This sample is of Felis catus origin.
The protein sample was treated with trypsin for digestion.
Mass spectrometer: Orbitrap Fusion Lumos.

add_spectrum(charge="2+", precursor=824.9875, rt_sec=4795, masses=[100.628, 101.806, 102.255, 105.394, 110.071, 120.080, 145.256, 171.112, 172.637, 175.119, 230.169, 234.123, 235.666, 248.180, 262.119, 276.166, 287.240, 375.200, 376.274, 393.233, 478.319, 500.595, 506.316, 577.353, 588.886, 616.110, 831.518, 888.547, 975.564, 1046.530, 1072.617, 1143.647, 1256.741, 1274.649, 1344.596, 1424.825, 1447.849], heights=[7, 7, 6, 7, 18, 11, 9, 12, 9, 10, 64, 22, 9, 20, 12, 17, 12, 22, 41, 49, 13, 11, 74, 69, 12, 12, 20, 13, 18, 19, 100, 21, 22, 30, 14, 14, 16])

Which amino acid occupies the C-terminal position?
The residue is lysine (K).

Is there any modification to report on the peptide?
Yes, namely a TMT 6/10/11-plex tag on the N-terminus and a TMT 6/10/11-plex tag on K12.

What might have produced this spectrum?
(+229.16)-YLAPSGPSGTLK(+229.16)
Certainty: 0.99

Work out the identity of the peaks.
230.169 whole tag; 376.274 y1; 393.233 b1; 478.319 a2; 506.316 b2; 577.353 b3; 831.518 y6; 975.564 y8; 1072.617 y9; 1143.647 y10; 1256.741 y11

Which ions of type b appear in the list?
b1, b2 and b3.